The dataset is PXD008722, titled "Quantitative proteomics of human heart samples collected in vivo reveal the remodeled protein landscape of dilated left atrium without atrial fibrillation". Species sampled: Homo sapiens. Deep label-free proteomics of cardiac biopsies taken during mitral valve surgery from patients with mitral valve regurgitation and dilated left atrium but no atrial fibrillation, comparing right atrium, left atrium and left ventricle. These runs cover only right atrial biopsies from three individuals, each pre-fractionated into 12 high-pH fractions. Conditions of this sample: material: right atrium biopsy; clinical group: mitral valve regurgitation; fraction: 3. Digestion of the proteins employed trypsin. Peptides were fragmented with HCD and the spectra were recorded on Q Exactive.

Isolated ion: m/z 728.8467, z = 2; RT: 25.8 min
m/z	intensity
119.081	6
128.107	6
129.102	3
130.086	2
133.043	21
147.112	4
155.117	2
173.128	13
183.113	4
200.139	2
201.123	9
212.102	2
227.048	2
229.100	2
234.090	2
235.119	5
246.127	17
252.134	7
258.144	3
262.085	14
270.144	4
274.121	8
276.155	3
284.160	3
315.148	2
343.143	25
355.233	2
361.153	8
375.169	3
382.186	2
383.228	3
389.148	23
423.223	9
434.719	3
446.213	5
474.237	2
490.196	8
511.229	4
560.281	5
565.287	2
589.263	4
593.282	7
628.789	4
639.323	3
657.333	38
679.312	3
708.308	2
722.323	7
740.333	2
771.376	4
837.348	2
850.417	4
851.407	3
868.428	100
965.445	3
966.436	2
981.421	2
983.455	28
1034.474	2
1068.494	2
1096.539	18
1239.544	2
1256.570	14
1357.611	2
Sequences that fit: {"VTC(+57.02)LDPNPHFEK": "firm, 99%"}
Elemental formula: C64H97N17O20S; Theoretical neutral mass: 1455.6816 Da; Precursor mass error: -1.9 ppm; Share of listed intensity explained: 90%; Protein: Thiol S-methyltransferase TMT1B (TMT1B, Q6UX53); Protein positions: 94-105; Taxon: Homo sapiens; Residues the ladder does not order: none
Peak labels:
| m/z | ion |
|---|---|
| 129.102 | y1-H2O |
| 130.086 | y1-NH3 |
| 133.043 | imm C(cam) |
| 147.112 | y1 |
| 173.128 | a2 |
| 183.113 | b2-H2O |
| 201.123 | b2 |
| 212.102 | internal PN |
| 234.090 | internal TC(+57.02)-CO |
| 235.119 | internal PH |
| 246.127 | internal C(+57.02)L-CO |
| 258.144 | y2-H2O |
| 262.085 | internal TC(+57.02) |
| 274.121 | internal C(+57.02)L |
| 276.155 | y2 |
| 343.143 | b3-H2O |
| 361.153 | b3 |
| 375.169 | internal TC(+57.02)L |
| 382.186 | internal PHF |
| 389.148 | internal C(+57.02)LD |
| 423.223 | y3 |
| 434.719 | y7²⁺ |
| 446.213 | internal PNPH |
| 474.237 | b4 |
| 490.196 | internal TC(+57.02)LD |
| 511.229 | internal PHFE |
| 560.281 | y4 |
| 589.263 | b5 |
| 593.282 | internal PNPHF |
| 628.789 | y10²⁺ |
| 639.323 | y5-H2O |
| 657.333 | y5 |
| 679.312 | y11²⁺ |
| 722.323 | internal PNPHFE |
| 771.376 | y6 |
| 850.417 | y7-H2O |
| 851.407 | y7-NH3 |
| 868.428 | y7 |
| 965.445 | y8-H2O |
| 966.436 | y8-NH3 |
| 983.455 | y8 |
| 1034.474 | b9 |
| 1096.539 | y9 |
| 1239.544 | y10-NH3 |
| 1256.570 | y10 |
| 1357.611 | y11 |